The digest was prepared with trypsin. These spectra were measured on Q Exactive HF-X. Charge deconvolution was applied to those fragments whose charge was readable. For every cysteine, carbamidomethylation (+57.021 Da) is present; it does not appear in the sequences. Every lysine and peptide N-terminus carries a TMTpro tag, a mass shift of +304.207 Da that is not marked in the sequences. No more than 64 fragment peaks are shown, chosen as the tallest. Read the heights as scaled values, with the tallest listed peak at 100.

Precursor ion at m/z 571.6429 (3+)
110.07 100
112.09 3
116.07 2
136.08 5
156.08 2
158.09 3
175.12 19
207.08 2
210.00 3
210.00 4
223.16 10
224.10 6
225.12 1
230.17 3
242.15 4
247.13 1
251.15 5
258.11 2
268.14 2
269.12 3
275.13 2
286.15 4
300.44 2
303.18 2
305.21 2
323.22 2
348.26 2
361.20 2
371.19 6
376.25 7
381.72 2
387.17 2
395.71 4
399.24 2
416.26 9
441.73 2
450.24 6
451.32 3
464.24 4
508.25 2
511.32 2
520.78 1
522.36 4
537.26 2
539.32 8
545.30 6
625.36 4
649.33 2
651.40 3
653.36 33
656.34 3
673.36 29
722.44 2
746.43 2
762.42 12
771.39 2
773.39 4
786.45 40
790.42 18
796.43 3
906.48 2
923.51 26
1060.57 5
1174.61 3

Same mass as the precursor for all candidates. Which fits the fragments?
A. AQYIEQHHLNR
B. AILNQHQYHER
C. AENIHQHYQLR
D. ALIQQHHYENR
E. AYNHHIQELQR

AYNHHIQELQR (E). Counting the matched b and y ions gives 5 for A, 2 for B, 4 for C, 2 for D and 17 for E.

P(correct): 99%
Fragment annotation:
* 175.12 = y1
* 303.18 = y2
* 416.26 = y3
* 545.30 = y4
* 673.36 = y5
* 786.45 = y6
* 923.51 = y7
* 1060.57 = y8
* 1174.61 = y9
* 376.25 = b1
* 539.32 = b2
* 653.36 = b3
* 790.42 = b4
* 395.71 = b4++
* 464.24 = b5++
* 520.78 = b6++
* 649.33 = b8++
* 158.09 = y1-NH3
* 286.15 = y2-NH3
* 399.24 = y3-NH3
* 656.34 = y5-NH3
* 906.48 = y7-NH3
* 773.39 = b4-NH3
* 348.26 = a1
* 511.32 = a2
* 625.36 = a3
* 762.42 = a4
* 223.16 = int. HI-CO
* 242.15 = int. IQ
* 247.13 = int. HH-CO
* 251.15 = int. HI
* 258.11 = int. QE
* 275.13 = int. HH
* 371.19 = int. IQE
* 508.25 = int. HIQE
* 110.07 = H immonium
* 112.09 = R-NH3 immonium
* 136.08 = Y immonium
* 305.21 = cleaved tag